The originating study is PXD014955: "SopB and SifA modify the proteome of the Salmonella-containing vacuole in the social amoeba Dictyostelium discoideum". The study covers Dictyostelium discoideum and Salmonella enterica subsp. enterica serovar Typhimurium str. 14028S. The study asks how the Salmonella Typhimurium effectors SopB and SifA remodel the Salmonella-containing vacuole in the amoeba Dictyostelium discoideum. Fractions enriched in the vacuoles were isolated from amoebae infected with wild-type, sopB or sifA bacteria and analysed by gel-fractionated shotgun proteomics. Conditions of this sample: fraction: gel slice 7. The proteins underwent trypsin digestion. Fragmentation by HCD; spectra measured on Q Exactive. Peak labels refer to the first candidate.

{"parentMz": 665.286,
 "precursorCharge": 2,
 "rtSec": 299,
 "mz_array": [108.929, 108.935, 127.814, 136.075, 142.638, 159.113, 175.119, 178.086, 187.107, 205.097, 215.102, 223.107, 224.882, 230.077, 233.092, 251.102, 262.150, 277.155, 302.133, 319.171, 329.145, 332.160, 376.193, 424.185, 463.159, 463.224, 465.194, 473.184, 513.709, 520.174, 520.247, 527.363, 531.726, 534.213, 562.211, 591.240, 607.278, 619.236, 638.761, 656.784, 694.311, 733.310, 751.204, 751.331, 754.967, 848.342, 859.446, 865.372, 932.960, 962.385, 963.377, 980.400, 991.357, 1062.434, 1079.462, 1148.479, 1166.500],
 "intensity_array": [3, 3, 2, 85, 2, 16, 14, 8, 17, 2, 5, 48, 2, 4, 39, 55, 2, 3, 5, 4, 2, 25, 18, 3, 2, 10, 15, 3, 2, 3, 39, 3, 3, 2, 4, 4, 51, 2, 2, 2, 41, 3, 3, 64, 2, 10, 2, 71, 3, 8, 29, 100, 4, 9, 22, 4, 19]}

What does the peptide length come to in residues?
Number of residues: 14.

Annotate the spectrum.
175.12 y1 +R, 262.15 y2 +S, 319.17 y3 +G, 376.19 y4 +G, 463.22 y5 +S, 520.25 y6 +G, 607.28 y7 +S, 694.31 y8 +S, 751.33 y9 +G, 865.37 y10 +N, 980.40 y11 +D, 1079.46 y12 +V, 1166.50 y13 +S, 251.10 b2 +YS, 465.19 b4 +VD, 848.34 y10-NH3, 424.19 y10-H2O²⁺, 962.39 y11-H2O, 963.38 y11-NH3, 1062.43 y12-NH3, 531.73 y12-NH3²⁺, 1148.48 y13-H2O, 233.09 b2-H2O, 332.16 b3-H2O, 562.21 b5-NH3, 619.24 b6-NH3, 223.11 a2, 159.11 internal SV-CO, 187.11 internal SV, 215.10 internal VD, 230.08 internal DN, 302.13 internal SVD, 329.15 internal VDN, 136.08 Imm-Y

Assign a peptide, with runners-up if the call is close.
YSVDNGSSGSGGSR
ID confidence: 0.99

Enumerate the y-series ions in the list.
y1, y2, y3, y4, y5, y6, y7, y8, y9, y10, y11, y12 and y13.

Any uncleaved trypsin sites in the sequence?
No missed cleavages.

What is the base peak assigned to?
m/z: 980.400 | Ion: y11 | Description: the last 11 residues (DNGSSGSGGSR), charge 1+

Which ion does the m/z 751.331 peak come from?
What appears at m/z 751.331 is y9, namely the last 9 residues (GSSGSGGSR), charge 1+.